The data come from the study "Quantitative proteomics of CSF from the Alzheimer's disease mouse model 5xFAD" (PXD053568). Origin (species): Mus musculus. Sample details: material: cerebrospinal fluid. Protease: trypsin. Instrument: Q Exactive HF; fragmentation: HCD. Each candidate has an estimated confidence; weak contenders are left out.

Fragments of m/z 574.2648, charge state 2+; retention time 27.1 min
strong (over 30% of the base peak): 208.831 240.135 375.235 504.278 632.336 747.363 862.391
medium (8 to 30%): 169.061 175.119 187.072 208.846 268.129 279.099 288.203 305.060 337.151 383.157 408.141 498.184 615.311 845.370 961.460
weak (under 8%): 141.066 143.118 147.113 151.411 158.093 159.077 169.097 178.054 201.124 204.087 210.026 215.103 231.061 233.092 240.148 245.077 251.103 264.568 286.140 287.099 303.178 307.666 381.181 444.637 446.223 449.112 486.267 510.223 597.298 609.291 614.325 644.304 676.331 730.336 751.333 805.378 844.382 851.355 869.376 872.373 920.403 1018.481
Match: EGVDDQESLR
ID confidence: almost certain
Molecular formula: C45H74N14O21 | Matched intensity: 63% | Bond coverage: 9 of 9 | Protein: Secretogranin-1 (Chgb, P16014) | Observed mass: 1146.515 Da | Stretches of unproven order: none
Annotation: y1 at 175.12, y2 at 288.20, y3 at 375.24, y4 at 504.28, y5 at 632.34, y6 at 747.36, y7 at 862.39, y8 at 961.46, y9 at 1018.48, b2 at 187.07, b3 at 286.14, y1-NH3 at 158.09, y4-H2O at 486.27, y5-H2O at 614.33, y5-NH3 at 615.31, y5-H2O++ at 307.67, y6-NH3 at 730.34, y7-H2O at 844.38, y7-NH3 at 845.37, b2-H2O at 169.06, b3-H2O at 268.13, b4-H2O at 383.16, b5-H2O at 498.18, a2 at 159.08, int. SL at 201.12, int. VD at 215.10, int. DD at 231.06